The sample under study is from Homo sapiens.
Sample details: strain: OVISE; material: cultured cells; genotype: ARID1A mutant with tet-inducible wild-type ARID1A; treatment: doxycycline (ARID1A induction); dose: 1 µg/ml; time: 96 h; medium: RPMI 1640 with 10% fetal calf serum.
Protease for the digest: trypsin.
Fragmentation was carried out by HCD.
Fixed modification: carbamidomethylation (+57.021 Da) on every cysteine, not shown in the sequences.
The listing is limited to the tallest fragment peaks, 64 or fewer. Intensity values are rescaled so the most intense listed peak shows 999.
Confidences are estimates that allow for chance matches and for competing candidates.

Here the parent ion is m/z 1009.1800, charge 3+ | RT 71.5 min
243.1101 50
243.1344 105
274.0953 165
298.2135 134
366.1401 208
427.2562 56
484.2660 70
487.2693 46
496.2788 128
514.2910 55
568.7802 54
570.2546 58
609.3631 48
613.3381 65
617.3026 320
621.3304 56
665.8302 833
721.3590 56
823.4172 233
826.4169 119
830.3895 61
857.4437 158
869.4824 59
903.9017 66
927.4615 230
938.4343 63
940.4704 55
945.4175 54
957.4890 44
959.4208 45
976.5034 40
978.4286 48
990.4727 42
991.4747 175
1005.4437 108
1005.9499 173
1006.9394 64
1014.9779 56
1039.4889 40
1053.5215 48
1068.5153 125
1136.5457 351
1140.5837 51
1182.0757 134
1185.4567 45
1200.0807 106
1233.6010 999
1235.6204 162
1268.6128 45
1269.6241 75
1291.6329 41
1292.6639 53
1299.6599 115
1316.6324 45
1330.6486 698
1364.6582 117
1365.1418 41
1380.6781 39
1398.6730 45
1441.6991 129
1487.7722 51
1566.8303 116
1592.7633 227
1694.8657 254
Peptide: ALIESLNQKPQTAGDQPPPTDTTHATHR as its M+1 isotope
Confidence in the match: 0.45
Could also be: ALIESLNQKPQTAGDQ[+0.9840]PPPTDTTHATHR 0.25; ALIESLNQKPQ[+0.9840]TAGDQPPPTDTTHATHR 0.15
Protein match: DnaJ homolog subfamily B member 12 (DNAJB12, Q9NXW2)
Neutral mass: 3024.518 Da (M+1 peak)
Peak identities for the leading candidate: 243.11 = internal-NQ, 243.13 = internal-IE, 298.21 = b3, 427.26 = b4, 484.27 = y4, 496.28 = b5-H2O, 514.29 = b5, 568.78 = y10^2, 570.25 = internal-PQTAGD, 609.36 = b6-H2O, 617.30 = y11^2, 621.33 = y5, 665.83 = y12^2, 823.42 = y7, 869.48 = b8, 938.43 = y8, 1005.95 = y19-NH3^2, 1039.49 = y9, 1136.55 = y10, 1233.60 = y11, 1299.66 = y24^2, 1330.65 = y12, 1441.70 = y13-NH3, 1566.83 = b15, 1694.87 = b16